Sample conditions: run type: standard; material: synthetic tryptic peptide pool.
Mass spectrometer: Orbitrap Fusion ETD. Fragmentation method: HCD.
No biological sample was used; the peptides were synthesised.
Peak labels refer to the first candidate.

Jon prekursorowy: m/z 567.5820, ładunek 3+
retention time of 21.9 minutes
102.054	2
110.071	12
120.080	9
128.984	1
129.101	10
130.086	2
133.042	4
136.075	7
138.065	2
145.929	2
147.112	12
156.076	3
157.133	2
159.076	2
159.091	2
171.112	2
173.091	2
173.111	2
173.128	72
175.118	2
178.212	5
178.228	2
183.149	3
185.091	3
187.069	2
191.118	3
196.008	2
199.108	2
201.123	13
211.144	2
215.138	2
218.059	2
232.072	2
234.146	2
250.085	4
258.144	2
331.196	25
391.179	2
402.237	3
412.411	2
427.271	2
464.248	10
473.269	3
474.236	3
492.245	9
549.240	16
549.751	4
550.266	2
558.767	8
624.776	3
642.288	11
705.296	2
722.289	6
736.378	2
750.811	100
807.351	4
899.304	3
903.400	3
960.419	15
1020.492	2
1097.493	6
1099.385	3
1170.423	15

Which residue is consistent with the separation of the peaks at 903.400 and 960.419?
Gap 57.019: glycine (G), residue mass 57.021.

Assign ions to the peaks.
y14²⁺ (750.811) | a2 (173.128) | y3 (331.196) | y11²⁺ (549.240) | y10 (960.419) | b2 (201.123) | imm(H) (110.071) | y1 (147.112) | y12²⁺ (642.288) | y1-H2O (129.101) | y13²⁺ (722.289) | y11 (1097.493) | y11²⁺+i (549.751) | imm(C(cam)) (133.042) | y15²⁺ (807.351) | y5 (473.269) | y4 (402.237) | internal-PS (185.091) | y9 (903.400) | b3 (258.144) | imm(E) (102.054) | internal-GE-CO (159.076) | imm(W) (159.091) | internal-GC[Carbamidomethyl] (218.059) | y2 (234.146) | internal-LG (171.112) | internal-GE (187.069) | y1-NH3 (130.086)

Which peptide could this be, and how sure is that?
SLGC[Carbamidomethyl]WHGGEDEAAPSK
Probability correct: 99%
Not ruled out: none close

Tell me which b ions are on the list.
b2 and b3.

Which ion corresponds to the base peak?
The identity of the m/z 750.811 peak is y14²⁺: the last 14 residues (GCWHGGEDEAAPSK), charge 2+.

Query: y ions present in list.
y1, y2, y3, y4, y5, y9, y10, y11, y12, y13, y14 and y15.

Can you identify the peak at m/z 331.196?
The ion at m/z 331.196 is y3, corresponding to the last 3 residues (PSK), charge 1+.